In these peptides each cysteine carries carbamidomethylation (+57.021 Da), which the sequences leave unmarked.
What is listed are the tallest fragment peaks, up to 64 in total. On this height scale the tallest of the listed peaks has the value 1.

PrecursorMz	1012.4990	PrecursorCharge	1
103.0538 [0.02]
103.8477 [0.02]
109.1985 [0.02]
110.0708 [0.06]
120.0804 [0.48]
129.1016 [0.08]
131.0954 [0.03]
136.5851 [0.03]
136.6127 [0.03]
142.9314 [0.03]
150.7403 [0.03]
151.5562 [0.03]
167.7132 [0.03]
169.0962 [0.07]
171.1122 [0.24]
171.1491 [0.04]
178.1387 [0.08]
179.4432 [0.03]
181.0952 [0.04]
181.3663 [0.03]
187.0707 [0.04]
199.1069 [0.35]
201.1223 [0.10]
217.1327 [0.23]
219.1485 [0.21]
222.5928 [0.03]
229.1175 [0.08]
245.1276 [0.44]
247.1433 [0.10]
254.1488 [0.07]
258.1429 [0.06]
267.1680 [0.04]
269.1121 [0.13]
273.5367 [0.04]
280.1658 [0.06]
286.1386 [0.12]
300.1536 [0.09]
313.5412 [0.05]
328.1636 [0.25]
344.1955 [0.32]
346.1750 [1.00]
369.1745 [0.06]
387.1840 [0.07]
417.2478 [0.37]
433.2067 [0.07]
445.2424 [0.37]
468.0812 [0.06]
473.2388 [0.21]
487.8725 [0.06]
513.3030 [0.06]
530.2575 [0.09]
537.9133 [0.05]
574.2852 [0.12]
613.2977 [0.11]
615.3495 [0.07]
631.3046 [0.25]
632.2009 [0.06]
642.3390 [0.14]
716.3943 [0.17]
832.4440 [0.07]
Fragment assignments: 346.1750 -> b3 | 120.0804 -> imm(F) | 417.2478 -> a4 | 445.2424 -> b4 | 199.1069 -> b2 | 344.1955 -> PFV internal | 631.3046 -> b6 | 171.1122 -> a2 | 473.2388 -> PFVE internal | 269.1121 -> y2 | 286.1386 -> VEG internal | 574.2852 -> b5 | 613.2977 -> b6-H2O | 300.1536 -> EGL internal | 530.2575 -> PFVEG internal | 387.1840 -> EGLS internal | 433.2067 -> FVEG internal | 258.1429 -> GLS internal
Peptide call: TPFVEGLSY [99%]
Modifications: none
Bonds covered: 6 of 8
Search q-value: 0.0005
From protein: Protein Tob2 (TOB2, Q14106)

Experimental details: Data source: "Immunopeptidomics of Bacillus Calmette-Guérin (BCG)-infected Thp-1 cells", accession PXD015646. Conditions of this sample: organism: Homo sapiens infected with Mycobacterium bovis BCG; strain: THP-1; material: macrophage-like cells (PMA-differentiated); treatment: infection with BCG-GFP; extract: HLA class I-bound peptides (W6/32 immunoprecipitation); fraction: pooled odd HPLC fractions. The peptides were not produced by a protease digestion step. Instrument | Orbitrap Fusion Lumos.